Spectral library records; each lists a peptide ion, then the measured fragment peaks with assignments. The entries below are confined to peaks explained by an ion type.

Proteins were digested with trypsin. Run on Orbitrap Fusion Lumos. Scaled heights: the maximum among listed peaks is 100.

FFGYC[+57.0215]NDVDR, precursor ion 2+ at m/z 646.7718
120.081 76 imm F
133.043 3 imm C(cam)
136.075 14 imm Y
175.119 17 y1
205.097 2 int. FG
267.149 55 a2
273.120 2 y2-NH3
290.145 4 y2
295.143 14 b2
352.165 11 b3
368.160 1 int. FGY
372.186 2 y3-NH3
381.125 1 int. GYC[+57.0215]
389.213 13 y3
390.110 3 int. C[+57.0215]ND
504.240 5 y4
601.258 2 y5-NH3
618.283 14 y5
761.287 4 y6-NH3
778.314 39 y6
941.376 18 y7
981.370 5 y8-NH3
998.397 100 y8
1145.465 14 y9
Confidence in the match: very high, 99%

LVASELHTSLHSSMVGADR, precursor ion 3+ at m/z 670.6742
110.071 21 imm H
141.065 2 int. AS-H2O
143.118 2 int. VA-CO
158.092 1 y1-NH3
159.076 2 int. AS
171.113 1 int. VA
175.119 14 y1
185.164 63 a2
189.088 1 int. TS
213.159 25 b2
217.082 3 int. SE
223.155 1 int. LH-CO
225.098 1 int. HS
239.113 6 int. HT
251.150 5 int. LH
270.107 7 int. ASE-H2O
273.117 1 y2-NH3
284.196 4 b3
288.119 5 int. ASE
361.182 1 y3
387.184 1 int. VASE
401.199 1 int. ASEL
418.203 13 y4
439.230 4 int. LHTS
467.227 2 int. SELH
482.265 1 b5-H2O
517.272 9 y5
580.278 2 y11++
648.311 8 y6
735.342 22 y7
822.375 45 y8
863.911 19 y16++
920.481 3 b9-H2O
938.498 3 b9
939.950 2 y18-H2O++
941.426 3 y9-H2O
959.435 42 y9
1033.562 5 b10-H2O
1051.583 2 b10
1072.514 11 y10
1141.541 2 y11-H2O
1159.550 28 y11
1242.586 4 y12-H2O
1260.596 44 y12
1379.641 24 y13-H2O
1397.655 44 y13
1492.733 6 y14-H2O
1510.737 19 y14
1621.779 6 y15-H2O
1639.788 7 y15
1708.802 11 y16-H2O
1726.814 7 y16
1779.841 44 y17-H2O
1797.849 100 y17
1878.914 4 y18-H2O
1896.918 17 y18
Confidence in the match: very high, 99%

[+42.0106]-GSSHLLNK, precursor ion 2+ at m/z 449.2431
100.039 8 b1
101.107 2 imm K
110.071 40 imm H
129.102 78 y1-H2O
130.086 31 y1-NH3
147.113 34 y1
159.076 4 a2
169.060 2 b2-H2O
187.071 6 b2
197.103 6 int. SH-CO
199.180 3 int. LL-CO
223.154 5 int. HL-CO
225.098 11 int. SH
227.175 5 int. LL
228.134 2 int. LN
243.144 4 y2-H2O
244.129 13 y2-NH3
246.107 2 a3
251.150 13 int. HL
256.092 5 b3-H2O
261.155 39 y2
294.120 2 int. SSH-H2O
304.180 2 y5-NH3++
312.131 7 int. SSH
338.181 11 int. SHL
364.234 5 int. HLL
374.239 21 y3
383.166 26 a4
393.151 29 b4-H2O
411.161 100 b4
425.214 8 int. SSHL
451.266 4 int. SHLL
478.274 3 int. HLLN
487.323 22 y4
496.248 12 a5
506.236 8 b5-H2O
524.245 81 b5
607.352 3 y5-NH3
609.336 3 a6
619.323 2 b6-H2O
624.380 33 y5
637.328 30 b6
711.411 20 y6
734.350 2 b7-NH3
751.375 7 b7
798.444 17 y7
897.478 41 precursor
Confidence in the match: very high, 99%